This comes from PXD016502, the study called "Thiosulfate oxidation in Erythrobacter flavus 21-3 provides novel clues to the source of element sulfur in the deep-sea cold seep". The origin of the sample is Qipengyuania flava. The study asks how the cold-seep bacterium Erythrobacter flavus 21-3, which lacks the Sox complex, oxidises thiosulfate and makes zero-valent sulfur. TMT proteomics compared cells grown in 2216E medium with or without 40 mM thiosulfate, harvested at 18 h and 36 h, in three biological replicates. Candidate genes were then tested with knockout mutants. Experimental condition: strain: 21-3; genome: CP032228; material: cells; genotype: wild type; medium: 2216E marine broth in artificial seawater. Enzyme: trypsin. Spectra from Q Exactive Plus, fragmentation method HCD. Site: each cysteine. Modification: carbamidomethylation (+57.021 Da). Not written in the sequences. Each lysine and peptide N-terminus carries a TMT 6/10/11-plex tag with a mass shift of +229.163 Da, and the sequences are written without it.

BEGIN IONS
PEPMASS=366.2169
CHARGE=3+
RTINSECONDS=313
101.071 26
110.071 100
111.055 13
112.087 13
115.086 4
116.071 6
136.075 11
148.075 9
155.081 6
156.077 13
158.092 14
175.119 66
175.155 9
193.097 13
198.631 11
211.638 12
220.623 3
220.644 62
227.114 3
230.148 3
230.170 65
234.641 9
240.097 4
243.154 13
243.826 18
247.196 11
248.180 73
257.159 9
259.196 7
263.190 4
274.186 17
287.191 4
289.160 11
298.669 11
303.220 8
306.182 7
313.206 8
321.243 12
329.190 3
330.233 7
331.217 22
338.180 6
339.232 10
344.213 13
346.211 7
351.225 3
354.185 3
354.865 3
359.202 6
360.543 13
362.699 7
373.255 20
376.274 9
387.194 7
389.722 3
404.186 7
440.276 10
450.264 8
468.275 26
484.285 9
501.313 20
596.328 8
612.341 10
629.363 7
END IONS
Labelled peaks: 175.12 [y1] | 274.19 [y2] | 373.26 [y3] | 501.31 [y4] | 331.22 [b1] | 468.28 [b2] | 234.64 [b2^2] | 596.33 [b3] | 298.67 [b3^2] | 362.70 [b4^2] | 158.09 [y1-17] | 257.16 [y2-17] | 484.29 [y4-17] | 612.34 [y5-17] | 450.26 [b2-18] | 354.19 [b4-17^2] | 303.22 [a1] | 440.28 [a2] | 360.54 [precursor-17^3] | 101.07 [imm. Q] | 110.07 [imm. H] | 112.09 [imm. R-17] | 230.17 [whole tag]
Candidate peptides:
- THQQVVR, confident
Modifications: only the fixed ones; Monoisotopic mass: 1095.6352 Da; Precursor error: -5.7 ppm; Explained intensity: 53%; Bond coverage: 6 of 6